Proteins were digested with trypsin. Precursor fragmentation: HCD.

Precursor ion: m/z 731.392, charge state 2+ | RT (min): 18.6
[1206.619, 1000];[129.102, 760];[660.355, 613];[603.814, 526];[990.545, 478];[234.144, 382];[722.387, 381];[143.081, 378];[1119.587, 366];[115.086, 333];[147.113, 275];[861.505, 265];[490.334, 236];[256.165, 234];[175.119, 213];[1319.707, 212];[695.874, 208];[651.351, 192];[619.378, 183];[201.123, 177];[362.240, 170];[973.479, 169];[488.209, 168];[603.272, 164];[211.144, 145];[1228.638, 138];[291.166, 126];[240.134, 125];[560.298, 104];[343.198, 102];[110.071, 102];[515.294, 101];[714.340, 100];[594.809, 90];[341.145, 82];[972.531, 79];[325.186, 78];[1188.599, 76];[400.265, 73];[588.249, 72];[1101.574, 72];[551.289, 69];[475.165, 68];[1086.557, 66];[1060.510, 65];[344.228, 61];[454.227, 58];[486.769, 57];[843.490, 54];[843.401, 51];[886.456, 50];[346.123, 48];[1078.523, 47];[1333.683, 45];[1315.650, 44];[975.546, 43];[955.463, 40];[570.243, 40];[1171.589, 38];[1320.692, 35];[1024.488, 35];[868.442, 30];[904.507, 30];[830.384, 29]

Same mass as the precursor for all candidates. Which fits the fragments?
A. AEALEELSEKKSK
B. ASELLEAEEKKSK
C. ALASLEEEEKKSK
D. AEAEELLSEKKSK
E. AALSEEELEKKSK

E fits best. Count the b and y ions that match: 9 for A, 9 for B, 15 for C, 9 for D and 19 for E.

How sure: very strong
Peak assignments: 115.09 a2 | 129.10 y1-H2O | 143.08 b2 | 147.11 y1 | 201.12 internal LS | 234.14 y2 | 256.17 b3 | 325.19 b4-H2O | 343.20 b4 | 344.23 y3-H2O | 346.12 internal SEE | 362.24 y3 | 454.23 b5-H2O | 475.17 internal SEEE | 486.77 y8-H2O++ | 490.33 y4 | 551.29 y9-H2O++ | 560.30 y9++ | 594.81 y10-H2O++ | 603.81 y10++ | 619.38 y5 | 651.35 y11-H2O++ | 660.36 y11++ | 695.87 y12++ | 722.39 p-H2O++ | 843.40 b8 | 843.49 y7-H2O | 861.51 y7 | 972.53 y8-H2O | 990.55 y8 | 1101.57 y9-H2O | 1119.59 y9 | 1188.60 y10-H2O | 1206.62 y10 | 1228.64 b11 | 1319.71 y11